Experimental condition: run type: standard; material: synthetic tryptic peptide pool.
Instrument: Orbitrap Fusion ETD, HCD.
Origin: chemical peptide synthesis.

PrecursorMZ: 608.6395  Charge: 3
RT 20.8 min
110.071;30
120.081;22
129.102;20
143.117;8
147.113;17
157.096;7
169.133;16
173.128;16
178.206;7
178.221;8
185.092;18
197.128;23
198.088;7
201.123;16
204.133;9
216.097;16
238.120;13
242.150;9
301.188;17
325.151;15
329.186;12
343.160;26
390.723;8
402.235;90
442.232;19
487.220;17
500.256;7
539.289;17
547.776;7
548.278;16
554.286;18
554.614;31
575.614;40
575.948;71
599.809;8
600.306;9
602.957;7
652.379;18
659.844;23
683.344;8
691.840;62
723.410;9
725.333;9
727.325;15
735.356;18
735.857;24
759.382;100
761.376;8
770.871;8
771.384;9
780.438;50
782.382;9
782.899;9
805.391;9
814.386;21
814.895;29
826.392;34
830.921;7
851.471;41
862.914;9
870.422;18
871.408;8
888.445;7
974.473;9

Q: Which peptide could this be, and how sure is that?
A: {"VPSASPTADM[Oxidation]AGALHPSAK": "99%"}

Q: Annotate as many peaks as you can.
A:
ion	m/z
y1	147.113
y4	402.235
y6	652.379
y7	723.410
y8	780.438
y8(2+)	390.723
y9	851.471
y14(2+)	691.840
y15(2+)	735.356
y16(2+)	770.871
y17(2+)	814.386
y18(2+)	862.914
y18(3+)	575.614
b2	197.128
b5	442.232
b6	539.289
b9	826.392
y1-H2O	129.102
y2-NH3	201.123
y14-CH4SO(2+)	659.844
y17-CH4SO(2+)	782.382
y17-H2O(2+)	805.391
y18-CH4SO(2+)	830.921
a2	169.133
parent-NH3(3+)	602.957
internal PS-CO	157.096
internal PS	185.092
internal GAL	242.150
internal PSAS	343.160
immonium H	110.071
y18(3+)+i	575.948
y15(2+)+i	735.857
y16(2+)+i	771.384
y17(2+)+i	814.895